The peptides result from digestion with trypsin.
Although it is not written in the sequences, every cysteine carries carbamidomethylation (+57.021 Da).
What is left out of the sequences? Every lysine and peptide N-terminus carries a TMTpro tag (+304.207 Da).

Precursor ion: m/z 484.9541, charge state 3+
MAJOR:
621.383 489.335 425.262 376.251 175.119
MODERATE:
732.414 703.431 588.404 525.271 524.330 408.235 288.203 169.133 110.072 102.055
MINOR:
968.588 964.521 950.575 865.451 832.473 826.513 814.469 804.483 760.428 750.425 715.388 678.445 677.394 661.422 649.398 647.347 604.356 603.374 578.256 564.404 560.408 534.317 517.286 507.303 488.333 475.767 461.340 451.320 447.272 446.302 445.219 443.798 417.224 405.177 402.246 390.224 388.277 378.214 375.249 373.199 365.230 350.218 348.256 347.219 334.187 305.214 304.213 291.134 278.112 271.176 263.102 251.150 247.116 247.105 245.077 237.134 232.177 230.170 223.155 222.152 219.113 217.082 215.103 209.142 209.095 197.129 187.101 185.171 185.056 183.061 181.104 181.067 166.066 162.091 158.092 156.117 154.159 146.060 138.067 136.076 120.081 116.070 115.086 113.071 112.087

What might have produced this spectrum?
ALVDEPVHIR (99%)

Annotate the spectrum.
102.055	imm. E
110.072	imm. H
112.087	imm. R-NH3
158.092	y1-NH3+
169.133	int(PV-CO)
175.119	y1+
197.129	int(PV)
215.103	int(VD)
217.082	int(DE-CO)
223.155	int(HI-CO)
237.134	int(VH)
245.077	int(DE)
251.150	int(HI)
271.176	y2-NH3+
288.203	y2+
305.214	cleaved tag
334.187	int(PVH)
348.256	a1+
350.218	int(VHI)
376.251	b1+
408.235	y3-NH3+
425.262	y3+
447.272	int(PVHI)
461.340	a2+
489.335	b2+
507.303	y4-NH3+
524.330	y4+
560.408	a3+
588.404	b3+
604.356	y5-NH3+
621.383	y5+
703.431	b4+
732.414	y6-H2O+
750.425	y6+
804.483	a5+
814.469	b5-H2O+
832.473	b5+
865.451	y7+
964.521	y8+

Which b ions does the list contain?
b1, b2, b3, b4 and b5.

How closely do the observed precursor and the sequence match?
The deviation from the calculated m/z of 484.9546 is -1.1 ppm.

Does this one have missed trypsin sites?
It has none.

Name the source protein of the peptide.
Bile acid-CoA:amino acid N-acyltransferase (BAAT, Q14032), residues 11 to 20.